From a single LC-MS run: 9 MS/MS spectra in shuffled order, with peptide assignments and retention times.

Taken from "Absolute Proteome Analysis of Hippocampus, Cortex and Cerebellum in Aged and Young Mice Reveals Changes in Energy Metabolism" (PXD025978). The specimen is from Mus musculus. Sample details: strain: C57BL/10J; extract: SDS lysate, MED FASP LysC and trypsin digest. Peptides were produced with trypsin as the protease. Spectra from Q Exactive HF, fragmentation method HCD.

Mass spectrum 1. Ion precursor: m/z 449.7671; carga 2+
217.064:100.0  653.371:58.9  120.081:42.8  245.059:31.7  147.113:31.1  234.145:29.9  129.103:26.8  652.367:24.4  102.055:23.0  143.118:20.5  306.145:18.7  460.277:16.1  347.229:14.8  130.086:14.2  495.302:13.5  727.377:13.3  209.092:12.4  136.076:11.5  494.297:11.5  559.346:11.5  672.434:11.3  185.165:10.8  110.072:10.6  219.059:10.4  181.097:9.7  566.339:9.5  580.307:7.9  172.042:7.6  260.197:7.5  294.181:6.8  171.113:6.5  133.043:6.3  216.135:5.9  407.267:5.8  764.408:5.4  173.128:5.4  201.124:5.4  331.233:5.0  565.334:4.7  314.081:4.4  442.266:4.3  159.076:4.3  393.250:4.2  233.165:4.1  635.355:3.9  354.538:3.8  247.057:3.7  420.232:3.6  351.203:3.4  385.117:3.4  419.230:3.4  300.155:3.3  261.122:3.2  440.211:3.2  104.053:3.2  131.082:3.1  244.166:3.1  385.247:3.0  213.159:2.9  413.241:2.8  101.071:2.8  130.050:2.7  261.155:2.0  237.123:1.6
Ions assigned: 147.11 = y1+; 260.20 = y2+; 331.23 = y3+; 460.28 = y4+; 559.35 = y5+; 672.43 = y6+; 385.25 = y7++; 129.10 = y1-H2O+; 130.09 = y1-NH3+; 442.27 = y4-H2O+; 209.09 = b2-H2O+; 102.06 = a1+
Sequence: EPLVEALK (confidence 0.99)
RT: 59.2 min

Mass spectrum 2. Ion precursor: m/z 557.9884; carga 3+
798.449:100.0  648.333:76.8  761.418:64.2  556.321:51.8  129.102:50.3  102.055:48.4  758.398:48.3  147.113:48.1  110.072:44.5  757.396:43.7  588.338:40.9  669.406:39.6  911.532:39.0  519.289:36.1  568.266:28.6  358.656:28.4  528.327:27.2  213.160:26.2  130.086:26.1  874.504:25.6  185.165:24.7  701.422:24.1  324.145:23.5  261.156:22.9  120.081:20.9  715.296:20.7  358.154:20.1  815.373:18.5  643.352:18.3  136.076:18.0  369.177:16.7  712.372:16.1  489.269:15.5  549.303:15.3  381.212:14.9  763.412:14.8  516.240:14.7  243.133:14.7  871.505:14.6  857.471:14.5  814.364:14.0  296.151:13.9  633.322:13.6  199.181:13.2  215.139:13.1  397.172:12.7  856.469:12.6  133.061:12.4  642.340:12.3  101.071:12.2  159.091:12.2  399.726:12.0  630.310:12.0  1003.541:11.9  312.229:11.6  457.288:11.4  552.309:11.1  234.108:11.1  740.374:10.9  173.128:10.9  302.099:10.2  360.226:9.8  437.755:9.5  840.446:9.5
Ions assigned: 147.11 = y1+; 519.29 = y4+; 648.33 = y5+; 761.42 = y6+; 381.21 = y6++; 874.50 = y7+; 437.76 = y7++; 1003.54 = y8+; 556.32 = b5+; 669.41 = b6+; 798.45 = b7+; 399.73 = b7++; 911.53 = b8+; 129.10 = y1-H2O+; 130.09 = y1-NH3+; 857.47 = y7-NH3+; 552.31 = precursor-NH3+++; 101.07 = imm. Q; 102.06 = imm. E
Sequence: RQTVALELLESERK (confidence 0.99)
Probably co-isolated: HWPFM[Oxidation]VVNDAGRPK, charge 3, m/z 557.28; its peaks: 324.15 = b2+; 457.29 = y4+; 528.33 = y5+; 568.27 = b4+; 643.35 = y6+; 757.40 = y7+; 856.47 = y8+
RT: 58.4 min

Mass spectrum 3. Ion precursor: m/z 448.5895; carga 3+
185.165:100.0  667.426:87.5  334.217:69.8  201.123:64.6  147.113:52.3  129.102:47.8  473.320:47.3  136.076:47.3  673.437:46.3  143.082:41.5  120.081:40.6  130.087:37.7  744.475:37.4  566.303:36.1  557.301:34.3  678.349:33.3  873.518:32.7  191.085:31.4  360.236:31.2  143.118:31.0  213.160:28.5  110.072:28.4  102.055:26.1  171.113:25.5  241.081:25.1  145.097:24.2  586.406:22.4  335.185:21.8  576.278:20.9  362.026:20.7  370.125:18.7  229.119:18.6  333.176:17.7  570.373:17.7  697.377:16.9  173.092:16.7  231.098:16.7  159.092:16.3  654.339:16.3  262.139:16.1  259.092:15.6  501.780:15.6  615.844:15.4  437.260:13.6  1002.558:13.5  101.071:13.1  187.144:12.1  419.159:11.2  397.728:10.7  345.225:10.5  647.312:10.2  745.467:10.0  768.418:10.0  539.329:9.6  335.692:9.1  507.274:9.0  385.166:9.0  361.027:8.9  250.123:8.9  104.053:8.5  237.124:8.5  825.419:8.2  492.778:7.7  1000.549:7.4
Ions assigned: 147.11 = y1+; 360.24 = y3+; 473.32 = y4+; 586.41 = y5+; 673.44 = y6+; 744.48 = y7+; 873.52 = y8+; 437.26 = y8++; 1002.56 = y9+; 501.78 = y9++; 566.30 = y10++; 615.84 = y11++; 213.16 = b2+; 129.10 = y1-H2O+; 130.09 = y1-NH3+; 492.78 = y9-H2O++; 557.30 = y10-H2O++; 185.17 = a2+; 102.06 = imm. E
Sequence: LVEEEASILGRK (confidence 0.99)
RT: 52.8 min

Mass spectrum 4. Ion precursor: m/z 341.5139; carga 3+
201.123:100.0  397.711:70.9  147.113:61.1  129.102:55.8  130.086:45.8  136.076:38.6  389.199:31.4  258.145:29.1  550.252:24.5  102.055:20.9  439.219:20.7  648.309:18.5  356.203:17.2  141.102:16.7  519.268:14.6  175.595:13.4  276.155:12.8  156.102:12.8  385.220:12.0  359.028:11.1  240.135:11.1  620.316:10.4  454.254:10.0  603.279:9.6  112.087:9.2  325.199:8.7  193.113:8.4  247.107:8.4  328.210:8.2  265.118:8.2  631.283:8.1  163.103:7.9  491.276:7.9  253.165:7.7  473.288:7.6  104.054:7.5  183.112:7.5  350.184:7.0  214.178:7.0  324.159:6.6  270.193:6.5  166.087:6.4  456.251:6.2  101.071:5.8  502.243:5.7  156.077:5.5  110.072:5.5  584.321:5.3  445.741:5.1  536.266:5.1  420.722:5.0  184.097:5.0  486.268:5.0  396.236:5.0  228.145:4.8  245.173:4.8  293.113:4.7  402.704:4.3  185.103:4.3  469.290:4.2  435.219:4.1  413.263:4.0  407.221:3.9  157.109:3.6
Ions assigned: 147.11 = y1+; 276.16 = y2+; 439.22 = y3+; 397.71 = y6++; 454.25 = y7++; 385.22 = b3+; 193.11 = b3++; 584.32 = b5+; 129.10 = y1-H2O+; 130.09 = y1-NH3+; 258.15 = y2-H2O+; 550.25 = y4-NH3+; 389.20 = y6-NH3++; 445.74 = y7-NH3++; 201.12 = a2+; 228.15 = internal-RA; 265.12 = internal-YE-CO; 270.19 = internal-IR; 293.11 = internal-YE; 356.20 = internal-RAQ; 469.29 = internal-IRAQ; 519.27 = internal-RAQY; 101.07 = imm. Q; 102.06 = imm. E; 112.09 = imm. R-NH3; 136.08 = imm. Y
Sequence: DIRAQYEK (confidence 0.99)
RT: 24.3 min

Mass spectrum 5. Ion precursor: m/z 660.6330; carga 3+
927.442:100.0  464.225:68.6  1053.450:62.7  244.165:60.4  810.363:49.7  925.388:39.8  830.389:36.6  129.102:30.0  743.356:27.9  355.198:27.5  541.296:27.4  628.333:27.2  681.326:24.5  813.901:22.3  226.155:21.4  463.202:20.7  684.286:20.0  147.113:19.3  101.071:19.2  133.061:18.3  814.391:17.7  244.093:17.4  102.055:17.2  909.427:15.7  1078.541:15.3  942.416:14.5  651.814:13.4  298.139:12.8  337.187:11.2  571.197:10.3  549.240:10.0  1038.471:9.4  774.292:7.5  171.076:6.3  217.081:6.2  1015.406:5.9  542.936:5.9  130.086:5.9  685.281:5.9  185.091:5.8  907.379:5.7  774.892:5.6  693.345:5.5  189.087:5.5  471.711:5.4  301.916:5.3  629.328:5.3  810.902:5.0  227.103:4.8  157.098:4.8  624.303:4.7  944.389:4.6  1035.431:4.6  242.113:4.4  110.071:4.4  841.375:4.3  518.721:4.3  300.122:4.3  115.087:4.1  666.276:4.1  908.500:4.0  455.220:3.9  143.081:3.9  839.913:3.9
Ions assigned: 147.11 = y1+; 244.17 = y2+; 541.30 = y5+; 628.33 = y6+; 743.36 = y7+; 830.39 = y8+; 927.44 = y9+; 464.23 = y9++; 226.16 = b2+; 355.20 = b3+; 624.30 = b6+; 681.33 = b7+; 810.36 = b8+; 925.39 = b9+; 463.20 = b9++; 1053.45 = b10+; 129.10 = y1-H2O+; 130.09 = y1-NH3+; 909.43 = y9-H2O+; 455.22 = y9-H2O++; 1038.47 = y10-NH3+; 337.19 = b3-H2O+; 907.38 = b9-H2O+; 1035.43 = b10-H2O+; 518.72 = b10-NH3++; 157.10 = internal-PS-CO; 185.09 = internal-PS; 227.10 = internal-PE; 244.09 = internal-DQ; 298.14 = internal-PAE; 300.12 = internal-PSD; 571.20 = internal-PDGGED; 101.07 = imm. Q; 102.06 = imm. E
Sequence: KPEPDGGEDQPSDSPAEPK (confidence 0.99)
RT: 26.2 min

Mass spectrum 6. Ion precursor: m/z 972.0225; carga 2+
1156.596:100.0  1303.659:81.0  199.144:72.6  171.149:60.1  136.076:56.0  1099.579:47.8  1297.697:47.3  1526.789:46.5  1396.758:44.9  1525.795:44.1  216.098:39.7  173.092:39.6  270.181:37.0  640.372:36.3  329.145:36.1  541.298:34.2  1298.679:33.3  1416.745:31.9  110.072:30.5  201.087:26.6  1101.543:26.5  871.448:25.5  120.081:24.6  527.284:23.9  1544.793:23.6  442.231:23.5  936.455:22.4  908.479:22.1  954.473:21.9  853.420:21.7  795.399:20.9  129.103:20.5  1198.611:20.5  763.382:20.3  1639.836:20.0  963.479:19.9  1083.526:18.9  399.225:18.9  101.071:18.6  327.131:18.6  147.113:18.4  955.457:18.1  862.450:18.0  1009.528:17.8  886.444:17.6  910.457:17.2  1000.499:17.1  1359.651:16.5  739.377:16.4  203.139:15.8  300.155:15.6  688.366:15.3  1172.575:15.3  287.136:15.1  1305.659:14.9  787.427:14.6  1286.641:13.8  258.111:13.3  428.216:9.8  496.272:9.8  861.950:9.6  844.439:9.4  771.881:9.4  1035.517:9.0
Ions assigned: 203.14 = y2+; 1099.58 = y10+; 1156.60 = y11+; 1303.66 = y12+; 1416.75 = y13+; 1544.79 = y14+; 199.14 = b2+; 270.18 = b3+; 399.23 = b4+; 527.28 = b5+; 640.37 = b6+; 787.43 = b7+; 1297.70 = b12+; 1396.76 = b13+; 1525.80 = b14+; 1639.84 = b15+; 1286.64 = y12-NH3+; 1526.79 = y14-H2O+; 861.95 = b16-H2O++; 862.45 = b16-NH3++; 171.15 = a2+; 173.09 = internal-TA; 201.09 = internal-AE; 216.10 = internal-NT; 287.14 = internal-NTA; 300.16 = internal-VAE; 329.15 = internal-AEQ; 428.22 = internal-VAEQ; 442.23 = internal-AEQL; 101.07 = imm. Q; 120.08 = imm. F
Sequence: VVAEQLFGPRAEVENTAL (confidence 0.90)
RT: 89.8 min

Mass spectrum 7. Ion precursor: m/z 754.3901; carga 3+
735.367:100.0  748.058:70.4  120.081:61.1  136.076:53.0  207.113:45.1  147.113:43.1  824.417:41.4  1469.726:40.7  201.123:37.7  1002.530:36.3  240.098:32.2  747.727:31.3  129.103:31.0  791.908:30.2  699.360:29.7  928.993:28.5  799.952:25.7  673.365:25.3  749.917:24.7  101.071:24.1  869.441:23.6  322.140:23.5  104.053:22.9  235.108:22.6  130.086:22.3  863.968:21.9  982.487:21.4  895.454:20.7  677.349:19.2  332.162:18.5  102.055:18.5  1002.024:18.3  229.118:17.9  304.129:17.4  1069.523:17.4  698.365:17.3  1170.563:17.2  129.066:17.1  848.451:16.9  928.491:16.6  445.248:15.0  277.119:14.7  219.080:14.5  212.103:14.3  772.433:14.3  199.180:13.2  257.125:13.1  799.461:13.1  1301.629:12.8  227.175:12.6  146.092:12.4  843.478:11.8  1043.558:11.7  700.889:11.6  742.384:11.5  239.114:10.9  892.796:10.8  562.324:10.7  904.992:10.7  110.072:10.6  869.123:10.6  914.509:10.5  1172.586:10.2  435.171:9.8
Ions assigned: 147.11 = y1+; 673.37 = y6+; 772.43 = y7+; 914.51 = y9+; 1043.56 = y10+; 1172.59 = y11+; 1301.63 = y12+; 1469.73 = y14+; 735.37 = y14++; 791.91 = y15++; 848.45 = y16++; 904.99 = y17++; 235.11 = b2+; 322.14 = b3+; 129.10 = y1-H2O+; 130.09 = y1-NH3+; 304.13 = b3-H2O+; 435.17 = b4-H2O+; 207.11 = a2+; 332.16 = internal-SMI; 445.25 = internal-SMIL; 102.06 = imm. E; 104.05 = imm. M; 136.08 = imm. Y
Sequence: AYSMILLPAEEEAAVGTRPDK (confidence 0.99)
RT: 88.0 min

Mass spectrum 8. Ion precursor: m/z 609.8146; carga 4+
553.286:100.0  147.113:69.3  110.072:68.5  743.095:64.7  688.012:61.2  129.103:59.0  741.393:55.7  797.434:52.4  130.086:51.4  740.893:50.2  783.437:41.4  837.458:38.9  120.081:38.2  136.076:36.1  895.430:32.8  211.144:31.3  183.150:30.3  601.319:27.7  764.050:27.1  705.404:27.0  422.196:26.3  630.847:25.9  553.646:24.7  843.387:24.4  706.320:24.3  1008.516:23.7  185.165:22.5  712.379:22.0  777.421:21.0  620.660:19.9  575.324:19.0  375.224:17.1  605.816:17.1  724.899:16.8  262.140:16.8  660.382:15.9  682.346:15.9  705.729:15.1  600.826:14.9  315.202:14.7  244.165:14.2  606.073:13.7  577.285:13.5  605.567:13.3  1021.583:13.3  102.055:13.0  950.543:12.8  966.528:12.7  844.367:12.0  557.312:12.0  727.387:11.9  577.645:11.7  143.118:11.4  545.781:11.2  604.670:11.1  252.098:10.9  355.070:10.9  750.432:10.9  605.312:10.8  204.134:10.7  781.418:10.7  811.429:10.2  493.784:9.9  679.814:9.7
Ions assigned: 147.11 = y1+; 262.14 = y2+; 375.22 = y3+; 577.29 = y5+; 706.32 = y6+; 843.39 = y7+; 422.20 = y7++; 557.31 = b10++; 630.85 = b11++; 712.38 = b12++; 740.89 = b13++; 797.43 = b14++; 577.65 = b15+++; 620.66 = b16+++; 688.01 = b18+++; 764.05 = b20+++; 129.10 = y1-H2O+; 130.09 = y1-NH3+; 102.06 = a1+; 605.31 = precursor-H2O++++; 110.07 = imm. H; 120.08 = imm. F; 136.08 = imm. Y; 605.57 = precursor-H2O++++ iso1; 605.82 = precursor-H2O++++ iso2; 606.07 = precursor-H2O++++ iso3; 741.39 = b13++ iso1
Sequence: ERLRMLTVGGFYGLHESDLDK (confidence 0.99)
RT: 77.0 min

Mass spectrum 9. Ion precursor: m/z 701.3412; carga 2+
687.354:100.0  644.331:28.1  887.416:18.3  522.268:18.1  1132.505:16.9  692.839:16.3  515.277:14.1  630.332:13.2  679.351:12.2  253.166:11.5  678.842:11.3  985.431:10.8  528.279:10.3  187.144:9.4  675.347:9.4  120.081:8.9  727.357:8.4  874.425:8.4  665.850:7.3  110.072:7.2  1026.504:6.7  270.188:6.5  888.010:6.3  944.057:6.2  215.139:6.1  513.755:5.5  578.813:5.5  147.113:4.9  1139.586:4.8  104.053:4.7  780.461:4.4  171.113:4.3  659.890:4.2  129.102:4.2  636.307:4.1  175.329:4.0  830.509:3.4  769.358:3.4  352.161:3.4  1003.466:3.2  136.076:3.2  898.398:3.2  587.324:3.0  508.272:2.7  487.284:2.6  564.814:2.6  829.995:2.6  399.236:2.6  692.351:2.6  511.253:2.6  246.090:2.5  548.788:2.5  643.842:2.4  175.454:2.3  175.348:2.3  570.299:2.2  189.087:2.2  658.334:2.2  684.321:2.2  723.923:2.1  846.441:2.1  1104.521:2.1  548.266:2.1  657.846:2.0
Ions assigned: 147.11 = y1+; 769.36 = y6+; 898.40 = y7+; 985.43 = y8+; 1132.51 = y9+; 171.11 = b2+; 129.10 = y1-H2O+; 399.24 = b4-H2O+; 104.05 = imm. M; 120.08 = imm. F
Sequence: LGVFSEMETNFK (confidence 0.99)
RT: 87.4 min